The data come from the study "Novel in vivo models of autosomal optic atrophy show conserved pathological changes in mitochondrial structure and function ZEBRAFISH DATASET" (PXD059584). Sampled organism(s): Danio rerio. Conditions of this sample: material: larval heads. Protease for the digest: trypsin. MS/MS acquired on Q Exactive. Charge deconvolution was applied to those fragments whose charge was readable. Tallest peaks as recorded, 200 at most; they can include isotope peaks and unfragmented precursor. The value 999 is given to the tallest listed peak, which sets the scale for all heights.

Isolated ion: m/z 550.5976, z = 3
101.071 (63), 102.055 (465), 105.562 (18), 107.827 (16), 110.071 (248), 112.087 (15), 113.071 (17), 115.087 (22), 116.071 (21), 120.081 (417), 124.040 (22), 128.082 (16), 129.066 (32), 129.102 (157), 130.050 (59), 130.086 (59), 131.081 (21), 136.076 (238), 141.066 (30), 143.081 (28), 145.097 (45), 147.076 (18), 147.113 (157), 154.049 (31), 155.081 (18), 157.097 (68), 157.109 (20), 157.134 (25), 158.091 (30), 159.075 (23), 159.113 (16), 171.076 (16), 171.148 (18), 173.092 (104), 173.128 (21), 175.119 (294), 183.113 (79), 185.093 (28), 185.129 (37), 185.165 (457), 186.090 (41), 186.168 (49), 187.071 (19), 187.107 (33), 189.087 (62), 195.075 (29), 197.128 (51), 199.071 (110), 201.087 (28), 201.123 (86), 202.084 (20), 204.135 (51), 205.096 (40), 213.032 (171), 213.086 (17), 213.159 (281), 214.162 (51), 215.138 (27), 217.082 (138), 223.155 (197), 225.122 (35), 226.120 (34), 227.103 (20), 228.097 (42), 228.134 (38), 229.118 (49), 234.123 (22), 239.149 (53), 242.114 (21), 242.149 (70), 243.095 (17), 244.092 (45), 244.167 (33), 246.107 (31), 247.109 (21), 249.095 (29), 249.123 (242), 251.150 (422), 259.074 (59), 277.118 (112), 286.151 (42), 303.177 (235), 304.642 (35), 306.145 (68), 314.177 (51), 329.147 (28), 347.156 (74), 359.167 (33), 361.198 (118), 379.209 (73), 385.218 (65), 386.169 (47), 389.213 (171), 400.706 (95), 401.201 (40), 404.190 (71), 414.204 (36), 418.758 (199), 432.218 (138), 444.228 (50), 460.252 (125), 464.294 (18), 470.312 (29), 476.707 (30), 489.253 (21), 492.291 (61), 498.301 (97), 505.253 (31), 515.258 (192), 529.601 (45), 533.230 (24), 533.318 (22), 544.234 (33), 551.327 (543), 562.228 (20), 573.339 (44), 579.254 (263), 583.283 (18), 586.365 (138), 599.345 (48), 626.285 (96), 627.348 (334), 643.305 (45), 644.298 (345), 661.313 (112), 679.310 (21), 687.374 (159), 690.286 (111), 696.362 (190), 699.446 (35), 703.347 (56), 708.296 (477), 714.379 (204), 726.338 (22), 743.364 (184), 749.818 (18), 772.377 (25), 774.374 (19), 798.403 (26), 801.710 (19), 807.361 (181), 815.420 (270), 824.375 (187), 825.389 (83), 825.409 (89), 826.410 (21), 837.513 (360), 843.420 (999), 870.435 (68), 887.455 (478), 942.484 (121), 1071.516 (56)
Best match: VRELESEVEM[Oxidation]EQR
Est. probability: 99%
Not ruled out: none
Chemical formula: C66H112N20O27S
Monoisotopic mass: 1648.7726 Da
Mass error: -1.0 ppm
Intensity explained: 41%
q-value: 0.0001
Precursor neutral mass: 1648.771 Da
Order taken from the database: V1-E3
Fragment matches:
y1	175.12
y2	303.18
y3	432.22
y4	579.25
y5	708.30
y6	807.36
y6(2+)	404.19
b3	385.22
b4	498.30
b5	627.35
b5(2+)	314.18
b6	714.38
b7	843.42
b8	942.48
b9	1071.52
y1-H2O	157.11
y1-NH3	158.09
y2-NH3	286.15
y3-H2O	414.20
y4-CH4SO	515.26
y4-NH3	562.23
y5-CH4SO	644.30
y5-H2O	690.29
y6-CH4SO	743.36
b2-NH3	239.15
b2-NH3(2+)	120.08
b6-H2O	696.36
b7-H2O	825.41
a7	815.42
parent(2+)	825.39
Q immonium	101.07
E immonium	102.06
R-NH3 immonium	112.09
b7-H2O 13C	826.41